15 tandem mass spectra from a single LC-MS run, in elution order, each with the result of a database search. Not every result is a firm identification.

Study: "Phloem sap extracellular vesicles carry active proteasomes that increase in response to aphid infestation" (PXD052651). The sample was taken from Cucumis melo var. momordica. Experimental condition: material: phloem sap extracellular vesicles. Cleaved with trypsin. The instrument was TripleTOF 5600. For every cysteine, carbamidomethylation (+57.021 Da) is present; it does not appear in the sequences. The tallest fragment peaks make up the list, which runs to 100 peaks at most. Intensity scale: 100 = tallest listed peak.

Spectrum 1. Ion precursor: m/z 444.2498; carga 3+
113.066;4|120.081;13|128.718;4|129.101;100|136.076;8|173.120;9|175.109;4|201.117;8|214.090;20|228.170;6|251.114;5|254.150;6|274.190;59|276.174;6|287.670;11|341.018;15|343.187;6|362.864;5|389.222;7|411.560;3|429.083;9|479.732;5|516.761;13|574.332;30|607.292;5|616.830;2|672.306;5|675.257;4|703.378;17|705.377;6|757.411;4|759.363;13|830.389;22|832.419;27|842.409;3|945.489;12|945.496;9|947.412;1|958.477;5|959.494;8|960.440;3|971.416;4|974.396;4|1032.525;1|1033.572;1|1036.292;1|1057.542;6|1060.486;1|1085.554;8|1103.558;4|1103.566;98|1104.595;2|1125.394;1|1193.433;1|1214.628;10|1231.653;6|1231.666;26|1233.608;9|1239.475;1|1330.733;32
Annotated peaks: 1103.566 (y10), 274.190 (y2), 1330.733 (precursor), 574.332 (y5), 832.419 (y7), 1231.666 (y11), 703.378 (y6), 516.761 (y9(2+)), 287.670 (y5(2+)), 1214.628 (y11-NH3), 945.496 (y8), 1085.554 (y10-H2O), 389.222 (y3), 228.170 (b2), 343.187 (y6-H2O(2+)), 1057.542 (b10), 757.411 (b7), 1032.525 (y9)
Peptide call: VKASLEEGKDVR (almost certain)
Formula: C56H99N17O20
Residues the ladder does not order: G8-K9, V11-R12

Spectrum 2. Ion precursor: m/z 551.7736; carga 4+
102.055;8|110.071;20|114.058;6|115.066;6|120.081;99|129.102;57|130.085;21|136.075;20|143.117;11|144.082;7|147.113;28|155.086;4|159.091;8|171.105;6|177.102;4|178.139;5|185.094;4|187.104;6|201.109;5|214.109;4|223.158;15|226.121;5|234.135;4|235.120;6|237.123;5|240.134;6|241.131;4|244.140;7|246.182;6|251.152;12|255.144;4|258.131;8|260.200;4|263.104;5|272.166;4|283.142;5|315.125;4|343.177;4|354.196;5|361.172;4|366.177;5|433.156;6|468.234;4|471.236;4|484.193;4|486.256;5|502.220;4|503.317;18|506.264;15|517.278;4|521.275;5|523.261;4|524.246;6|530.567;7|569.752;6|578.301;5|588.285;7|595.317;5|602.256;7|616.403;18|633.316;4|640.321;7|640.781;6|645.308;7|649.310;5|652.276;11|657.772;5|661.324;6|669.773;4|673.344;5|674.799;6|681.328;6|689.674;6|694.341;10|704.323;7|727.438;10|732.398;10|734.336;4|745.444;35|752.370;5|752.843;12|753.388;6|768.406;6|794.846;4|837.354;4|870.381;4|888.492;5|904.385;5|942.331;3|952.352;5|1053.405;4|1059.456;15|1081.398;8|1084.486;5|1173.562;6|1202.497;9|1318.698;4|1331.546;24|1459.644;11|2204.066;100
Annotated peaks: 2204.066 (precursor), 129.102 (y1-H2O), 745.444 (y7), 147.113 (y1), 1331.546 (b11), 130.085 (y1-NH3), 136.075 (Imm-Y), 110.071 (Imm-H), 616.403 (y6), 503.317 (y5), 223.158 (a2), 251.152 (b2), 1459.644 (b12), 727.438 (y7-H2O), 1202.497 (b10), 102.055 (Imm-E), 689.674 (y18(3+)), 657.772 (b11-NH3(2+)), 366.177 (b3), 260.200 (y2), 794.846 (b13(2+)), 1318.698 (y12-H2O)
Peptide call: HIDCARDYGNEKEIGSVLK (almost certain)
Formula: C93H150N28O32S
Residues the ladder does not order: C4-N10, G15-V17

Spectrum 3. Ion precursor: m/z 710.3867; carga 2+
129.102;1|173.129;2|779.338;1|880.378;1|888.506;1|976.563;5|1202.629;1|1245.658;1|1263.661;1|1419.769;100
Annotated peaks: 1419.769 (precursor), 976.563 (y8), 173.129 (a2), 1245.658 (b11), 1202.629 (y10-NH3), 888.506 (y7-NH3)
Peptide call: SIQDAYINAIRR (about even)

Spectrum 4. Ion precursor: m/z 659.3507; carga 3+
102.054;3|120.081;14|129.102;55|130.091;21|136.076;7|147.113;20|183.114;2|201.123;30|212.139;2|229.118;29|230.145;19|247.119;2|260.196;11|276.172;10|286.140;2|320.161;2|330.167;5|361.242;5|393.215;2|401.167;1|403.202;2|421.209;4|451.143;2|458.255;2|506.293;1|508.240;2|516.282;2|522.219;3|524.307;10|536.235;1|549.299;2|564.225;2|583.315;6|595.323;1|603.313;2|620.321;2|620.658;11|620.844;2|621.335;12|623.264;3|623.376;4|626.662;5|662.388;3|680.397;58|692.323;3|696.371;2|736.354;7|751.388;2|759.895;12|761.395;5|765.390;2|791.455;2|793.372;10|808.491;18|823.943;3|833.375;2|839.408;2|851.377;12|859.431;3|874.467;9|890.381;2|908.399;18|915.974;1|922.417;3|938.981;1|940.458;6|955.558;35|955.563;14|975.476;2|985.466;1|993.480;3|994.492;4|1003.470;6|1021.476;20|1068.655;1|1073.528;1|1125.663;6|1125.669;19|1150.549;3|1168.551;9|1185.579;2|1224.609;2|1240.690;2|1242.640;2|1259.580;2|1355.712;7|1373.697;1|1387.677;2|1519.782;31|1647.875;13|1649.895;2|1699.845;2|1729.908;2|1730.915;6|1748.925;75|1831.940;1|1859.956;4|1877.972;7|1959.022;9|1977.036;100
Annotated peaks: 680.397 (y6), 129.102 (y1-H2O), 201.123 (a2), 229.118 (b2), 1021.476 (b9), 147.113 (y1), 1125.669 (y10), 808.491 (y7), 908.399 (b8), 120.081 (Imm-F), 955.563 (y8), 759.895 (y13(2+)), 851.377 (b7), 260.196 (y2), 524.307 (y4), 276.172 (internal-FK), 1168.551 (b10), 874.467 (y15(2+)), 736.354 (b6), 136.076 (Imm-Y), 1355.712 (y12), 583.315 (y15(3+)), 1003.470 (b9-H2O), 1730.915 (y15-NH3), 330.167 (b3), 361.242 (y3), 623.376 (y5), 1859.956 (y16-NH3), 421.209 (internal-GVYT), 102.054 (Imm-E), 1150.549 (b10-H2O), 522.219 (internal-KYDD), 823.943 (y14(2+)), 662.388 (y6-H2O), 286.140 (internal-DGI), 1240.690 (y11), 320.161 (internal-GVY), 508.240 (internal-TKYD), 620.844 (y11(2+)), 458.255 (b4), 1729.908 (y15-H2O), 393.215 (internal-TKY), 451.143 (internal-YDDG), 833.375 (b7-H2O), 603.313 (b5-H2O), 890.381 (b8-H2O), 751.388 (y13-NH3(2+)), 506.293 (y4-H2O), 401.167 (internal-DDGI), 1068.655 (y9), 938.981 (y16(2+))
Peptide call: VETKYDDGIFKGVYTLK (almost certain)
Formula: C92H142N20O28
Residues the ladder does not order: none

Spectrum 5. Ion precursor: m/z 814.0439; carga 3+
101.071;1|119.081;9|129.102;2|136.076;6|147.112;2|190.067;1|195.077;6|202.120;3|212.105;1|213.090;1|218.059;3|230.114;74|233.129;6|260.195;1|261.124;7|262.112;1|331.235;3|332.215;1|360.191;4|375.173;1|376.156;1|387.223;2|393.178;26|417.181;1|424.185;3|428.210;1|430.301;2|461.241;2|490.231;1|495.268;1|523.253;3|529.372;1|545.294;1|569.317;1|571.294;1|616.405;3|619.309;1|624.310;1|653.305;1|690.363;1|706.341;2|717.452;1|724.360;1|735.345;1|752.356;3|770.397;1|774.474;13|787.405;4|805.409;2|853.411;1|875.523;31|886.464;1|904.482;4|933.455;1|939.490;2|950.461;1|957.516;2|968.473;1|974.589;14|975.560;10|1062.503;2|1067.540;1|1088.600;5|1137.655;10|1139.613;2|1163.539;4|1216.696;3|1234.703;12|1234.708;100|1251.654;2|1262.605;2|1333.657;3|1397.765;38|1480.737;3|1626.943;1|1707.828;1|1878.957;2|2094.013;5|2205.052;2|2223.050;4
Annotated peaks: 136.076 (Imm-Y), 2094.013 (y18), 1163.539 (y9), 2223.050 (y19), 1480.737 (y12), 1333.657 (y11), 218.059 (b2), 939.490 (y16(2+)), 1262.605 (y10), 2205.052 (y19-H2O), 1062.503 (y8), 190.067 (a2), 770.397 (y6), 101.071 (Imm-Q), 569.317 (y4), 933.455 (y7), 1707.828 (y14)
Peptide call: GCEDTGLVQFAVTEYSNHEKR (highly likely)
Formula: C103H158N30O37S
Residues the ladder does not order: G1-C2, D4-T5, G6-L7, V8-Q9, S16-N17, H18-R21

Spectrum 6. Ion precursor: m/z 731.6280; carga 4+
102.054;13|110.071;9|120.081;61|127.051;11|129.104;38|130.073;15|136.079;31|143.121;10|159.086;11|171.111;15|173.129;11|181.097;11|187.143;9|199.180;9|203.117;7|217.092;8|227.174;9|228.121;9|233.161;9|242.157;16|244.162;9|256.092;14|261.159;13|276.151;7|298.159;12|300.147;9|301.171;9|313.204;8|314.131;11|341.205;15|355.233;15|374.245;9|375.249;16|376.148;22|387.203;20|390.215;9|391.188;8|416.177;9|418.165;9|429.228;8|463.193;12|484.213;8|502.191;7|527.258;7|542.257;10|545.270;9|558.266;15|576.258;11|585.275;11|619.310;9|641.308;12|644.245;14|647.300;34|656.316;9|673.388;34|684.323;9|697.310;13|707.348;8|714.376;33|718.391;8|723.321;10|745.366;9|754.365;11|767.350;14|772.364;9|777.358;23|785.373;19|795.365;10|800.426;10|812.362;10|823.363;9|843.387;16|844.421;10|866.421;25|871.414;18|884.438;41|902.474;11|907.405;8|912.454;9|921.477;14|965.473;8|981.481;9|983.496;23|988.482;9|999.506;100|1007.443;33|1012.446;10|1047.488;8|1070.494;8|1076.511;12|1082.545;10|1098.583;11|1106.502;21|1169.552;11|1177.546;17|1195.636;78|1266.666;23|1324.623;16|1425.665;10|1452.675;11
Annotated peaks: 999.506 (y9), 1195.636 (y11), 884.438 (b8), 129.104 (y1-H2O), 673.388 (y6), 647.300 (internal-PYDSLA), 136.079 (Imm-Y), 866.421 (b8-H2O), 1266.666 (y12), 983.496 (b9), 376.148 (internal-PYD), 785.373 (b7), 767.350 (b7-H2O), 921.477 (y17(2+)), 102.054 (Imm-E), 902.474 (y8), 1098.583 (y10), 981.481 (y9-H2O), 912.454 (y17-H2O(2+)), 656.316 (b6)
Peptide call: IQTPTDEVVVPYDSLAPVPNDPAETKK (highly likely)
Formula: C130H207N31O45
Residues the ladder does not order: I1-D6, P11-L15, N20-D21, P22-K27

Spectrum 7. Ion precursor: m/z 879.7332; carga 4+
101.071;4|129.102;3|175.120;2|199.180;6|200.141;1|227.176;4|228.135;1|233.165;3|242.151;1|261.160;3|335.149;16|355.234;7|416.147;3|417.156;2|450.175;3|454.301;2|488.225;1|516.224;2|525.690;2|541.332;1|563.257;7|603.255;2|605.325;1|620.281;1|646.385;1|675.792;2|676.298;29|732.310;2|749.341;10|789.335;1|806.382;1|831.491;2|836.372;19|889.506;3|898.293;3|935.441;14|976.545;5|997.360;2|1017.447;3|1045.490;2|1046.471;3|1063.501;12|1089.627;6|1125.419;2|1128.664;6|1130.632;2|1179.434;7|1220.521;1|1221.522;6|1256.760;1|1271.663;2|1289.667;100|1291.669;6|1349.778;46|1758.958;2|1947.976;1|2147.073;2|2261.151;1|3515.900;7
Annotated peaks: 3515.900 (precursor), 1128.664 (y12), 101.071 (Imm-Q), 129.102 (y1-H2O), 2147.073 (b19), 831.491 (y9), 1256.760 (y13), 605.325 (y7), 1947.976 (b17)
Peptide call: KPWAHDHESIKDLYGAVQAIKPTVLIGTSGVGK (about even)

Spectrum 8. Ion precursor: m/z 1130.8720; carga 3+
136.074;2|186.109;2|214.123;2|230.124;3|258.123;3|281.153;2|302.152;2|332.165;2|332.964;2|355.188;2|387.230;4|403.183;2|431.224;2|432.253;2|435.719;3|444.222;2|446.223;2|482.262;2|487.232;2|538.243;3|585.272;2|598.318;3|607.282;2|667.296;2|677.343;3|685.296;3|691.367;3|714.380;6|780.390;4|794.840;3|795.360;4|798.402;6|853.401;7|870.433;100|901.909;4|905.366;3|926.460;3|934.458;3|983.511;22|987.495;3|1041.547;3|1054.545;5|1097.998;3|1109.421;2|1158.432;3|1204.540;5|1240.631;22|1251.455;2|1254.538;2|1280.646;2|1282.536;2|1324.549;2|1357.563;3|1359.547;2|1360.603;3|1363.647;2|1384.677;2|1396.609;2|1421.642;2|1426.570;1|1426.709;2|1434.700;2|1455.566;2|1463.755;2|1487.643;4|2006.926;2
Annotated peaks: 870.433 (y8), 1240.631 (y11), 983.511 (y9), 853.401 (y8-NH3), 798.402 (b8), 1054.545 (y10), 1487.643 (b14), 780.390 (b8-H2O), 258.123 (internal-WA), 435.719 (y8(2+)), 926.460 (b9), 667.296 (b7-H2O), 136.074 (Imm-Y), 432.253 (y4), 444.222 (internal-SVWA), 1426.709 (y13)
Peptide call: VNPESASIQSSEEETNVYSVWALPPEDVSAR (highly likely)
Formula: C146H224N38O55
Residues the ladder does not order: V1-I8, S10-E14, T15-Y18, S19-V20, P24-D27, V28-R31

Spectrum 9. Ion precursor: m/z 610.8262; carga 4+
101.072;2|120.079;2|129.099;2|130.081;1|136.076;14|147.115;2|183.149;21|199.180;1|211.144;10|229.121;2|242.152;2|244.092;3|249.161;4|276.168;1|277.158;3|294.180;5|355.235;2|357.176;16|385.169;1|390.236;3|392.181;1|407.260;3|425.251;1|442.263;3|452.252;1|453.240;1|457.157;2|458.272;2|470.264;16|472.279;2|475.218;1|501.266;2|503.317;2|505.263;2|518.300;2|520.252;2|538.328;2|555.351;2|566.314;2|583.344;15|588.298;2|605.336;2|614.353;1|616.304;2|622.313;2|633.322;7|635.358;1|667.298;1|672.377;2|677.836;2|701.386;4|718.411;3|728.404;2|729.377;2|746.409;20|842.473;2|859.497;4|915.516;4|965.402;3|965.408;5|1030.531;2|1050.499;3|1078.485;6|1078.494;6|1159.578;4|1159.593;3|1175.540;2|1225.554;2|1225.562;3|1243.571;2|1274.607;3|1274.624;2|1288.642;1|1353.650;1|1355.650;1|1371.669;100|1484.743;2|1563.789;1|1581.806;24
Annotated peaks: 1371.669 (y11), 1581.806 (y13), 183.149 (internal-IP-CO), 746.409 (b6), 357.176 (b3), 470.264 (b4), 583.344 (b5), 136.076 (Imm-Y), 211.144 (internal-IP), 294.180 (y2), 915.516 (y7), 859.497 (b7), 1159.578 (y9), 277.158 (y2-NH3), 244.092 (internal-DQ), 1274.607 (y10), 442.263 (a4), 390.236 (y3-NH3), 407.260 (y3), 718.411 (a6), 555.351 (a5), 1484.743 (y12), 729.377 (b6-NH3), 457.157 (internal-PDED), 672.377 (y5), 728.404 (b6-H2O), 355.235 (internal-QLI), 677.836 (y11-NH3(2+)), 147.115 (y1), 101.072 (Imm-Q), 229.121 (b2), 120.079 (Imm-F), 566.314 (b5-NH3), 1030.531 (y8), 842.473 (b7-NH3), 518.300 (y4-NH3), 1353.650 (y11-H2O), 1563.789 (y13-H2O), 453.240 (b4-NH3), 452.252 (b4-H2O), 276.168 (y2-H2O)
Peptide call: LDQLIYIPLPDEDSRHQIFK (almost certain)
Formula: C112H174N28O33
Residues the ladder does not order: L1-D2, S14-R15, H16-Q17

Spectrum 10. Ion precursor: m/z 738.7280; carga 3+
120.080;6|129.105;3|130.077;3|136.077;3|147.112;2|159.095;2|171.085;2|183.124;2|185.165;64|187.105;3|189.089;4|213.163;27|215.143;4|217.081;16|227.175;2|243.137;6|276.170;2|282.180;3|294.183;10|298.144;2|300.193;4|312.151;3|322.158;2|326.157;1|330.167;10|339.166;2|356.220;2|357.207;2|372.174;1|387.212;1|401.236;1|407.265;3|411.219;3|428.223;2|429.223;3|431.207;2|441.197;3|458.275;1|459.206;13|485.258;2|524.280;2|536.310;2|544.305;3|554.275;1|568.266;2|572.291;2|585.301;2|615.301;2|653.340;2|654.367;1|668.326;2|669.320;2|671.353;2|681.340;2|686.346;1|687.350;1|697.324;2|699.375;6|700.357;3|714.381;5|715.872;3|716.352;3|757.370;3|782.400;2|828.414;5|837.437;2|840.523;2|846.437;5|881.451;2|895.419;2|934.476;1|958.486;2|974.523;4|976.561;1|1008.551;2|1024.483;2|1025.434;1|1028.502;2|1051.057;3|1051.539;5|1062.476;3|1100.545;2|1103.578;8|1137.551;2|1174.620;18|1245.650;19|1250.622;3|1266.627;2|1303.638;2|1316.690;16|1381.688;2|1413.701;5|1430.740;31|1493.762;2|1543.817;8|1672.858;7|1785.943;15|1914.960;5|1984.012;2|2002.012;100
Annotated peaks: 2002.012 (y17), 185.165 (a2), 1430.740 (y12), 213.163 (b2), 1245.650 (y10), 1174.620 (y9), 217.081 (internal-SE), 1316.690 (y11), 1785.943 (y15), 459.206 (internal-SELE), 294.183 (y2), 330.167 (internal-SEL), 1103.578 (y8), 1543.817 (y13), 1672.858 (y14), 120.080 (Imm-F), 699.375 (y5), 828.414 (y6-H2O), 846.437 (y6), 1914.960 (y16), 1413.701 (y12-NH3), 189.089 (internal-SE-CO), 974.523 (y7), 300.193 (b3), 1051.057 (y18(2+)), 411.219 (b4-H2O), 407.265 (y3), 715.872 (y12(2+)), 136.077 (Imm-Y), 282.180 (b3-H2O), 881.451 (b8-NH3), 653.340 (b6-H2O), 1984.012 (y17-H2O), 671.353 (b6), 536.310 (y4), 147.112 (y1), 276.170 (y2-H2O), 356.220 (internal-LEI), 485.258 (internal-ELEI), 372.174 (internal-ELE)
Peptide call: LVSELEINAAAEKFYEIFK (almost certain)
Formula: C104H160N22O31
Residues the ladder does not order: none

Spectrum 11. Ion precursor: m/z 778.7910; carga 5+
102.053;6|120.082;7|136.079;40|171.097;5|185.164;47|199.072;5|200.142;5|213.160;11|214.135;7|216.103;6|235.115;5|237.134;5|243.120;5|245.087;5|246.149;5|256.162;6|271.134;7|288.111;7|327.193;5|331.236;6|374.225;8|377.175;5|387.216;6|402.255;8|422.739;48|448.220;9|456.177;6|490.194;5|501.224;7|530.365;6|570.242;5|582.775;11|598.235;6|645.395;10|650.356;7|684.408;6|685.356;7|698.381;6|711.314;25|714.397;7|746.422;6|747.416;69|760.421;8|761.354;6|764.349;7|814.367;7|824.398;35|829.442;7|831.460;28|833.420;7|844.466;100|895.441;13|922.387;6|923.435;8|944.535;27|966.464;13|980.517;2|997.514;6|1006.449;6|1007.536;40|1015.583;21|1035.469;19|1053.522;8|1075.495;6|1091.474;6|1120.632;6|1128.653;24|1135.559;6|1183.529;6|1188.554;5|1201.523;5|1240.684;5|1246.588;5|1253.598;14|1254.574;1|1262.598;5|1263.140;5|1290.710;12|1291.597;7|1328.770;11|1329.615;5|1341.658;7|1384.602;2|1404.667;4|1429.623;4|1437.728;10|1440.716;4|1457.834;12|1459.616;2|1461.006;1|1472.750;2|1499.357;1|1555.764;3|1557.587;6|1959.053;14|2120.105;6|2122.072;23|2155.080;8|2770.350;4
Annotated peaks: 844.466 (y7), 747.416 (y6), 422.739 (y7(2+)), 1007.536 (y8), 136.079 (Imm-Y), 824.398 (b7), 711.314 (b6), 1253.598 (b12), 966.464 (b9), 895.441 (b8), 1290.710 (y11), 582.775 (b11-H2O(2+)), 1437.728 (b14), 448.220 (b8(2+)), 2155.080 (y18), 1053.522 (b10), 120.082 (Imm-F), 1291.597 (b24-H2O(2+)), 650.356 (y5), 1120.632 (y9), 598.235 (b5), 237.134 (b2), 2770.350 (b26)
Peptide call: VHDDMLLAASEALAAQVSQENYDKGLIYPPFTNIR (highly likely)
Formula: C173H269N45O55S
Residues the ladder does not order: V1-H2, D3-M5, E11-A12, L13-A14, A15-V17, S18-K24, G25-L26, F31-R35

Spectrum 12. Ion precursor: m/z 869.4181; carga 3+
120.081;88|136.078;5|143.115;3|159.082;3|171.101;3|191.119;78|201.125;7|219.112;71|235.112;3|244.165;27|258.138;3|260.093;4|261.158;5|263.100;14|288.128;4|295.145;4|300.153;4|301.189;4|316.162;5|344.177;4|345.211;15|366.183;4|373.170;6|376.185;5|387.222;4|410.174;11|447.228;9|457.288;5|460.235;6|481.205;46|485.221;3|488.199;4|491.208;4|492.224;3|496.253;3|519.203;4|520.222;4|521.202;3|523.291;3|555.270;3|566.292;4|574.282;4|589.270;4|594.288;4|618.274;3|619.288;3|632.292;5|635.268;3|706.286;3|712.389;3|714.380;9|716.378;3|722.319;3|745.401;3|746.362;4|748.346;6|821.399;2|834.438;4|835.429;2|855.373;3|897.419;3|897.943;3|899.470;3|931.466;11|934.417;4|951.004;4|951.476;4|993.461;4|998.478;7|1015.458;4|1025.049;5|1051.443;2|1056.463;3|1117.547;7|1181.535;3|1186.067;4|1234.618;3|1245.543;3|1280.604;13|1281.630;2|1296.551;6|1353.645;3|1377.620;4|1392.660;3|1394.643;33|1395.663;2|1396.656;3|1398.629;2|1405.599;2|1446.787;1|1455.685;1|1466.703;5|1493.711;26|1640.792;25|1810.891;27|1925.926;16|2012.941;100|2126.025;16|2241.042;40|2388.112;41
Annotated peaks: 2012.941 (y16), 120.081 (Imm-F), 191.119 (a2), 219.112 (b2), 481.205 (b4), 2388.112 (y19), 2241.042 (y18), 1394.643 (y10), 244.165 (y2), 1810.891 (y14), 1493.711 (y11), 1640.792 (y12), 1925.926 (y15), 2126.025 (y17), 345.211 (y3), 263.100 (internal-FD), 1280.604 (y9), 931.466 (y7), 201.125 (internal-IS), 1117.547 (y8), 998.478 (y16-NH3(2+)), 373.170 (internal-ISDG), 460.235 (y4), 632.292 (y9-NH3(2+)), 136.078 (Imm-Y), 261.158 (internal-IF), 376.185 (internal-FDI), 566.292 (a5), 1186.067 (y19-NH3(2+)), 1377.620 (y10-NH3), 366.183 (b3), 295.145 (y5(2+)), 594.288 (b5), 897.419 (y14-NH3(2+))
Peptide call: AFFDISDGIFVNYWWREDTPK (almost certain)
Formula: C125H168N28O34
Residues the ladder does not order: A1-F2, G8-I9, W15-R16, P20-K21

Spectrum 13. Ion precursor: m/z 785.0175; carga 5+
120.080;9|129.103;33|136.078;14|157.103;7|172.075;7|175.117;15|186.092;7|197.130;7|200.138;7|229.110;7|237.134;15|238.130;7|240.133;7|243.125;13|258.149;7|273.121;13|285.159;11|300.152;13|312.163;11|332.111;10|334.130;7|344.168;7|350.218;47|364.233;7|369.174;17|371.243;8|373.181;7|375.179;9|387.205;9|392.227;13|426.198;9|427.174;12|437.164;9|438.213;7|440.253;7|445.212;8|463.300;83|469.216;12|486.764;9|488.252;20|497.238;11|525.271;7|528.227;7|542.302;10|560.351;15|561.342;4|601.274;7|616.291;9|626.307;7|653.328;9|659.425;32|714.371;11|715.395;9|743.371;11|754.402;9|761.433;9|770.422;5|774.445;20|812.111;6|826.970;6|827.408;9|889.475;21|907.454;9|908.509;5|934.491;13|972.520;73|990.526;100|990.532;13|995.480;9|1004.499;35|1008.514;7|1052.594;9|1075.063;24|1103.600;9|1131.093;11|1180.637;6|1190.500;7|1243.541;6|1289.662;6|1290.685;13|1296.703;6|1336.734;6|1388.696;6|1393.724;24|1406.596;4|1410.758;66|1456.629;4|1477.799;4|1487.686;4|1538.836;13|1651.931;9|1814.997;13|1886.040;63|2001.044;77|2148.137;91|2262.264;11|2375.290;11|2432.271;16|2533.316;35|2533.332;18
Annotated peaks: 990.526 (b9), 2148.137 (y17), 463.300 (b4), 2001.044 (y16), 972.520 (b9-H2O), 1410.758 (y11), 1886.040 (y15), 350.218 (b3), 2533.316 (y21), 659.425 (b6), 1393.724 (y11-NH3), 889.475 (b8), 774.445 (b7), 2432.271 (y20), 560.351 (b5), 237.134 (b2), 175.117 (y1), 136.078 (Imm-Y), 273.121 (internal-TGN), 1538.836 (y12), 1814.997 (y14), 300.152 (internal-IEG), 1131.093 (y18(2+)), 2375.290 (y19), 754.402 (y18(3+)), 120.080 (Imm-F), 486.764 (b9-H2O(2+)), 761.433 (y6), 1103.600 (b10), 1651.931 (y13), 371.243 (y3), 197.130 (internal-PV), 364.233 (internal-HIL), 528.227 (internal-PVDDT), 1289.662 (b12)
Peptide call: VHILPVDDTIEGVTGNLFDAYLKPYFLEAYRPVR (almost certain)
Formula: C184H278N44O51
Residues the ladder does not order: V1-H2, E11-G12, P24-E28, A29-R31, P32-V33

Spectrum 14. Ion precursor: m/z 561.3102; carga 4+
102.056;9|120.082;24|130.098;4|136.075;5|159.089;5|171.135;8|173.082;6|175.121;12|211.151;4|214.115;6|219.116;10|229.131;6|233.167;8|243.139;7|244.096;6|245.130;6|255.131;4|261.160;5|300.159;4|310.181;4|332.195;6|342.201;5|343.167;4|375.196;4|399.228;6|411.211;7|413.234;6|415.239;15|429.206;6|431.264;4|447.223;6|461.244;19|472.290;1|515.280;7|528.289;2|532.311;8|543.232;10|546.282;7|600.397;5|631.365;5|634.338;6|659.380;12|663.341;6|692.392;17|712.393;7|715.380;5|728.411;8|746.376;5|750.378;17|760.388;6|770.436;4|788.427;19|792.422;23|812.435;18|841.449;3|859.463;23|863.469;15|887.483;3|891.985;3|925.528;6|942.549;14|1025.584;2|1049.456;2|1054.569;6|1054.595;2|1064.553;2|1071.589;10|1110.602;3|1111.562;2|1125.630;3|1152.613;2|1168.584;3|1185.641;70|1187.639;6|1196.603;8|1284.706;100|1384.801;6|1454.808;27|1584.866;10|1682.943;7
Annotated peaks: 1284.706 (y12), 1185.641 (y11), 1454.808 (y14), 120.082 (Imm-F), 792.422 (y15(2+)), 859.463 (b8), 461.244 (b4), 788.427 (b7), 812.435 (y8-NH3), 692.392 (y13(2+)), 415.239 (y8(2+)), 942.549 (y9), 659.380 (b6), 175.121 (y1), 1071.589 (y10), 219.116 (b2), 102.056 (Imm-E), 1682.943 (y16), 244.096 (internal-NE), 399.228 (internal-VVEA), 1054.569 (y10-NH3), 332.195 (b3), 925.528 (y9-NH3), 634.338 (y12-NH3(2+)), 600.397 (y5), 300.159 (internal-VEA), 841.449 (b8-H2O)
Peptide call: FALEVVEAVVNEIGGDRVGIR (almost certain)
Formula: C99H164N28O31
Residues the ladder does not order: F1-A2, G14-D16, R17-I20

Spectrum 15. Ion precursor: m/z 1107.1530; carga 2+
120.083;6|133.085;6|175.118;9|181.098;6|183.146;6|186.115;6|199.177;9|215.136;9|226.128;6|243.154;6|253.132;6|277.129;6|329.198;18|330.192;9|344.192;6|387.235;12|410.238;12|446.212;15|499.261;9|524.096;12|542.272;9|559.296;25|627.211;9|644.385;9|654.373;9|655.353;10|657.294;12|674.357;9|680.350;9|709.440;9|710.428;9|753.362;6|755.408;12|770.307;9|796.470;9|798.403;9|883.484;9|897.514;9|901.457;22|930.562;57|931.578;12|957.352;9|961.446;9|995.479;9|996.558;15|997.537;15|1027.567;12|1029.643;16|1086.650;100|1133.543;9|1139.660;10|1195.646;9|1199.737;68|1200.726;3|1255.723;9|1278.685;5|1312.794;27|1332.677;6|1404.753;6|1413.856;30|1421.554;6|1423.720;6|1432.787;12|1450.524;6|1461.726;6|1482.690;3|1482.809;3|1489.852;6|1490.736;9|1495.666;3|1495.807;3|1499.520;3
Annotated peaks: 1086.650 (y10), 1199.737 (y11), 930.562 (y8), 1413.856 (y13), 559.296 (b5), 1029.643 (y9), 996.558 (b9-H2O), 997.537 (b9-NH3), 410.238 (b4-H2O), 655.353 (b6-NH3), 175.118 (y1), 199.177 (a2), 542.272 (b5-NH3), 654.373 (b6-H2O), 883.484 (b8-H2O)
Peptide call: IINSMLQTLLGVSLIEILSR (highly likely)
Formula: C99H177N25O29S
Residues the ladder does not order: I1-M5, L6-Q7, T8-L9, S13-S19